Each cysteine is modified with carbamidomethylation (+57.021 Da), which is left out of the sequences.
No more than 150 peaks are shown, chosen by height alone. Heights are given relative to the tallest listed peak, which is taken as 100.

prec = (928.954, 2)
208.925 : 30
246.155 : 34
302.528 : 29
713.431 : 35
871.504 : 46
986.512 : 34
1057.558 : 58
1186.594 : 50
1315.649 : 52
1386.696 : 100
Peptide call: AEQAAAEEADSAPKIEAR (0.90)
Modifications: none | Molecular formula: C76H125N23O31 | Monoisotopic mass: 1855.8912 Da | Order not shown by the fragments: A1-A5, S11-A12, P13-E16, A17-R18
Ion assignments:
y2 +AR: 246.16
y6: 713.43
y8 +SA: 871.50
y9 +D: 986.51
y10 +A: 1057.56
y11 +E: 1186.59
y12 +E: 1315.65
y13 +A: 1386.70

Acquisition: Origin (species): Microbacterium sp. Sample conditions: strain: HG3. Protease for the digest: trypsin. The mass spectrometer used for acquisition was Q Exactive HF.